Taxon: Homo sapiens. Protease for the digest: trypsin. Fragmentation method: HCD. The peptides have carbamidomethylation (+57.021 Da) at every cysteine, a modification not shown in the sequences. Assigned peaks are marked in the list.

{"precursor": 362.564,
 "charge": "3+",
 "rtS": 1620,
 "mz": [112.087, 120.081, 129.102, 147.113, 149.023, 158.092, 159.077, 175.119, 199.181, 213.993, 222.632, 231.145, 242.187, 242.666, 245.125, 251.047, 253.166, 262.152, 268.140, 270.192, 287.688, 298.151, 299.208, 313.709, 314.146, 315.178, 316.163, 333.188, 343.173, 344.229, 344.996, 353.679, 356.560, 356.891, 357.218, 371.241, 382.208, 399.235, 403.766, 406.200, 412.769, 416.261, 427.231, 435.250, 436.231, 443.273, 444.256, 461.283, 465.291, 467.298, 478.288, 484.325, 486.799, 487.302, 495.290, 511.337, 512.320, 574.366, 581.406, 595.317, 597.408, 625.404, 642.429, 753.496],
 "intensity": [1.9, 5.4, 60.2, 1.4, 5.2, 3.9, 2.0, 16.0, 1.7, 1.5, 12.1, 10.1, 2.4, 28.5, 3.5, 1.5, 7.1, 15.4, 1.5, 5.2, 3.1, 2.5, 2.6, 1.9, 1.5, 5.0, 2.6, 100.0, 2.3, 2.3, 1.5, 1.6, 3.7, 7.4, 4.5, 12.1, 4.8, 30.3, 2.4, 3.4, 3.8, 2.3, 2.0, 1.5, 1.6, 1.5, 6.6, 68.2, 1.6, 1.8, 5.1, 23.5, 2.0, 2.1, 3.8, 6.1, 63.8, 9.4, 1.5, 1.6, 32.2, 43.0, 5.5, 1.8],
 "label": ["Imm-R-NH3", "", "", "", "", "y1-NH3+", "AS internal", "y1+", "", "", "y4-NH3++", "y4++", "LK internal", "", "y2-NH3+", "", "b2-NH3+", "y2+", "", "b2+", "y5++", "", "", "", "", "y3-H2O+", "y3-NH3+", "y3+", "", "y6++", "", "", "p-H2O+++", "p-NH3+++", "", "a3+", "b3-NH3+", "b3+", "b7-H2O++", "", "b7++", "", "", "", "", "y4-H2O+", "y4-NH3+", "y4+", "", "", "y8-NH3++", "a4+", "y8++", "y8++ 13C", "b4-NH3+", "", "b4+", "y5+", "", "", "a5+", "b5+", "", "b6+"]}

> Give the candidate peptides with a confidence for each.
* IREILKASR	99%

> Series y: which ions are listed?
y1, y2, y3, y4, y5, y6 and y8.

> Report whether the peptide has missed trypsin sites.
Missed after R2 and K6; count 2.